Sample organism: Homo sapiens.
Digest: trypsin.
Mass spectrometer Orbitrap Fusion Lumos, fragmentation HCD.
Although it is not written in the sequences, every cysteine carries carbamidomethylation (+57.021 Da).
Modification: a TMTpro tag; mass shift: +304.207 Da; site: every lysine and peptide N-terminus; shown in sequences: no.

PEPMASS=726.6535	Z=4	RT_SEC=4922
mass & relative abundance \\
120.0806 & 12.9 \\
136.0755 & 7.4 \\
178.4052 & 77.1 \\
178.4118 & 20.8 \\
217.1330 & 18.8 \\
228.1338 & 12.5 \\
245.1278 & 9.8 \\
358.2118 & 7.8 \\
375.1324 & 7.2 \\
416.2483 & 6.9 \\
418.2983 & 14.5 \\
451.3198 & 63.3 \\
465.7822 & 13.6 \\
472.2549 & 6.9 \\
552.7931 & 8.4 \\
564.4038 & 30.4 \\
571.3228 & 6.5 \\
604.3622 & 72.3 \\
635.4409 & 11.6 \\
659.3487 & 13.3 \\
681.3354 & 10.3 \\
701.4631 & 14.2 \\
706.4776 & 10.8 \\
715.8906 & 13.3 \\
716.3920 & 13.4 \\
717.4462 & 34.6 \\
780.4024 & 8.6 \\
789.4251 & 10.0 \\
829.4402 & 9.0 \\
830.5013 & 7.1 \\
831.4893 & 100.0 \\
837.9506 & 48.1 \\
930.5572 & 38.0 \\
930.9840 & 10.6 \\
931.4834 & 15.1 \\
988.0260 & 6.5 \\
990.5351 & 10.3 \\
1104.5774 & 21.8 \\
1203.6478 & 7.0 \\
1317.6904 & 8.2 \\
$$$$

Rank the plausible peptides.
LGEINVIGEPFLNVNCEHIK - 99%

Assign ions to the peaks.
120.0806: immonium F | 217.1330: int PF-28 | 228.1338: int IN | 245.1278: int PF | 358.2118: int PFL | 418.2983: b(1) | 451.3198: y(1) | 472.2549: int PFLN | 552.7931: y(6)^2+ | 564.4038: y(2) | 571.3228: int PFLNV | 604.3622: b(3) | 659.3487: y(8)^2+ | 701.4631: y(3) | 715.8906: y(9)^2+ | 716.3920: y(9)^2+ M+1 | 717.4462: b(4) | 789.4251: y(10)^2+ | 829.4402: y(19)^3+ | 830.5013: y(4) | 831.4893: b(5) | 837.9506: y(11)^2+ | 930.5572: b(6) | 930.9840: y(13)^2+ | 931.4834: y(13)^2+ M+1 | 990.5351: y(5) | 1104.5774: y(6) | 1203.6478: y(7) | 1317.6904: y(8)

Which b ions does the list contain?
b1, b3, b4, b5 and b6.